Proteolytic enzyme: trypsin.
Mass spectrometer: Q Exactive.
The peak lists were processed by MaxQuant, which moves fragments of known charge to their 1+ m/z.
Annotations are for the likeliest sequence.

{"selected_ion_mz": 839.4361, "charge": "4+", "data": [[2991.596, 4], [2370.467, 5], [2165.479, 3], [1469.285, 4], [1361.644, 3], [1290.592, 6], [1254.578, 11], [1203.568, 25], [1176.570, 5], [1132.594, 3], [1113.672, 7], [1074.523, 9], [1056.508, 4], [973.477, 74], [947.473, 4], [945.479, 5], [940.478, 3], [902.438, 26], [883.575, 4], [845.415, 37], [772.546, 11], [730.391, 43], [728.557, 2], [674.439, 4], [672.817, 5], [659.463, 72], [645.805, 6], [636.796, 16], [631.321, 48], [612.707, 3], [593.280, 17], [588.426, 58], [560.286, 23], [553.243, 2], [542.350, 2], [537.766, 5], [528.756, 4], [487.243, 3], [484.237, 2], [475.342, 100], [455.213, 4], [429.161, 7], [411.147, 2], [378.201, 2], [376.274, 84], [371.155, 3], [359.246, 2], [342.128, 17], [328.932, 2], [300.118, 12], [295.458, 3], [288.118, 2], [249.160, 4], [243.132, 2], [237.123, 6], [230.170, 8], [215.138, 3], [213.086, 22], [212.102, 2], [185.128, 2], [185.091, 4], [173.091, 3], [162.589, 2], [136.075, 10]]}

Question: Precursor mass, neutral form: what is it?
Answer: 3353.715 Da, found by subtracting 1.00728 from the m/z and multiplying the difference by 4.

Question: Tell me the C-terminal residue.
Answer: Lysine, written K.

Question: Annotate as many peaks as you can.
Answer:
- Imm-Y, 136.075
- int AT, 173.091
- int SP, 185.091
- int IA, 185.128
- int PD, 213.086
- int LT, 215.138
- cleaved tag, 230.170
- int EL, 243.132
- int ESA, 288.118
- int SPD, 300.118
- int PDE, 342.128
- y1-NH3, 359.246
- y1, 376.274
- int LTY, 378.201
- int SPDE, 429.161
- int PDEI, 455.213
- y2, 475.342
- b3, 560.286
- y3, 588.426
- b4, 631.321
- y4, 659.463
- b5, 730.391
- y5, 772.546
- b6, 845.415
- y6-H2O, 883.575
- b7, 902.438
- a8, 945.479
- b8, 973.477
- b9-H2O, 1056.508
- b9, 1074.523
- y8, 1113.672
- y19-NH3²⁺, 1132.594
- b10, 1203.568
- b11, 1290.592
- b12, 1361.644

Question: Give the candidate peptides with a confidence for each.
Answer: [TMT6plex]-TNDAVDGATESAELTYISSSPDEIALVK[TMT6plex] [99%]

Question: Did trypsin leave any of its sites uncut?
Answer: No site was missed.

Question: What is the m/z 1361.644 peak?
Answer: m/z 1361.644: b12, the first 12 residues (TNDAVDGATESA), charge 1+.

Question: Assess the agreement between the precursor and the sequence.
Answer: +0.6 ppm, based on a calculated m/z of 839.4356.